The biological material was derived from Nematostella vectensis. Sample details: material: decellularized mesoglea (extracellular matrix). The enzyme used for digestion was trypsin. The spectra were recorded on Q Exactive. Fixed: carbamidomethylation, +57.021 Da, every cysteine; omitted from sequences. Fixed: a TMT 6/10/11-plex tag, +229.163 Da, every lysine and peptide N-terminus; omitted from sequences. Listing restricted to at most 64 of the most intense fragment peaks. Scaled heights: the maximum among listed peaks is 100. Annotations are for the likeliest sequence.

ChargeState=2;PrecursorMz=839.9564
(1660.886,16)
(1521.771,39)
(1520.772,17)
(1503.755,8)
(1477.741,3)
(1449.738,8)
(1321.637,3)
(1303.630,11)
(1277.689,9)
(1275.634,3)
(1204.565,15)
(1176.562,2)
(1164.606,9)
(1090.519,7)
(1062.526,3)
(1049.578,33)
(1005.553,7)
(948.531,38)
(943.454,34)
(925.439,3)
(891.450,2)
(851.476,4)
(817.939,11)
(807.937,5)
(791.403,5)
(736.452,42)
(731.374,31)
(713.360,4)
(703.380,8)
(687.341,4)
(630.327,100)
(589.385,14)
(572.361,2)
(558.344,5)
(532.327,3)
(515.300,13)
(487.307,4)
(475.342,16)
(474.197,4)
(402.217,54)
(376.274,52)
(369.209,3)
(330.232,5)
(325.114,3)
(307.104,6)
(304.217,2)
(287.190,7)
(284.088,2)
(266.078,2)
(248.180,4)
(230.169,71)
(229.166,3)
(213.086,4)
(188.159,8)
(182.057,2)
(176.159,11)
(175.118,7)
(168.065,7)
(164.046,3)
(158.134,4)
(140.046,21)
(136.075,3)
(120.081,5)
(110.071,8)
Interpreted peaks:
y1 376.274
y2 475.342
y3 589.385
y4 736.452
y5 851.476
y6 948.531
y7 1049.578
y8 1164.606
y9 1277.689
b1 287.190
b2 402.217
b3 515.300
b4 630.327
b5 731.374
b7 943.454
b8 1090.519
b9 1204.565
b10 1303.630
y3-NH3 572.361
b5-H2O 713.360
b7-H2O 925.439
a3 487.307
a5 703.380
a8 1062.526
a9 1176.562
a10 1275.634
internal-PD 213.086
internal-PDFN 474.197
imm F 120.081
whole tag 230.169
Proposed peptide: GDIDTPDFNVK [very high, 99%]
PTMs: only the fixed ones
Molecular formula: C69[13C]8H121N15[15N]2O24
Monoisotopic mass: 1677.8979 Da
Precursor error: +0.2 ppm
Intensity explained: 72%
Bond coverage: 10 of 10
Protein: Neuroblast differentiation-associated protein AHNAK-like (NEMVEDRAFT_v1g192832, A7SRT1)
Measured neutral mass: 1677.898 Da
Residues whose order the peaks leave open: none